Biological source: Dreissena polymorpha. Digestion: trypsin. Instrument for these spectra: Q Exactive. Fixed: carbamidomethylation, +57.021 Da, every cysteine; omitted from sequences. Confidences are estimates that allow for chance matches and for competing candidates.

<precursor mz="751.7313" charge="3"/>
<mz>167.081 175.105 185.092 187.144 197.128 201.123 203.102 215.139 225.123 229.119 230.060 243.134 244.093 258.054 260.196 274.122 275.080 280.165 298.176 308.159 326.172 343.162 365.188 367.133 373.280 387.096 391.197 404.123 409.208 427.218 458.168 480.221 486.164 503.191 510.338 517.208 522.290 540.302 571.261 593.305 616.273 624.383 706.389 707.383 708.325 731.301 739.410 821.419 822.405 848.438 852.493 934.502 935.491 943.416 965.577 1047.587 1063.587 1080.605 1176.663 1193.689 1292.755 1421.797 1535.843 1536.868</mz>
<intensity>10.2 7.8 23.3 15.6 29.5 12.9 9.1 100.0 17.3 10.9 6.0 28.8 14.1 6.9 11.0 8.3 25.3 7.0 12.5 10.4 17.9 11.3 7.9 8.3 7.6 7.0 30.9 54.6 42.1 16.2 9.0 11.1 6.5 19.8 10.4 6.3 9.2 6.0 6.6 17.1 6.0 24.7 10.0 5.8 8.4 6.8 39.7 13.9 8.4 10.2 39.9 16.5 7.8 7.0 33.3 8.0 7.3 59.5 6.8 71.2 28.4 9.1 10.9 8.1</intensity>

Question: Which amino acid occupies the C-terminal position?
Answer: K = lysine.

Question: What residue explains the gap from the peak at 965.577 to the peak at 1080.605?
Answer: The residue mass of aspartate (D) is 115.027, which matches the gap of 115.028.

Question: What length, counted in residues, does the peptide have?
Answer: It contains 19 residues.

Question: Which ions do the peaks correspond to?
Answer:
y2: 260.20
y3: 373.28
y3++: 187.14
y4: 510.34
y5: 624.38
y6: 739.41
y7: 852.49
y8: 965.58
y9: 1080.61
y10: 1193.69
y11: 1292.76
y12: 1421.80
y13: 1535.84
y14++: 848.44
b2: 243.13
y9-NH3: 1063.59
y10-NH3: 1176.66
b2-H2O: 225.12
b3-H2O: 326.17
b4-H2O: 427.22
b5-H2O: 540.30
b8-H2O: 943.42
a2: 215.14
internal TT-H2O: 185.09
internal EV-CO: 201.12
internal TT: 203.10
internal EV: 229.12
internal NE: 244.09
internal IC: 274.12
internal CN: 275.08
internal NEV: 343.16
internal DNH: 367.13
internal CNE: 404.12
internal IDNH: 480.22
internal CNEV: 503.19
internal ICNE: 517.21

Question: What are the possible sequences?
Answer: ELTTICNEVLDLIDNHLLK (almost certain)

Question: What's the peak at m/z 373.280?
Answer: The peak at m/z 373.280 comes from y3, that is, the last 3 residues (LLK), charge 1+.

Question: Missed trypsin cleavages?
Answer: Missed sites: 0.

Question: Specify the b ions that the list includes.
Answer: b2.

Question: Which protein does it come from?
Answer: 14-3-3 domain-containing protein (DPMN_086258, A0A9D3YH81), residues 90 to 108.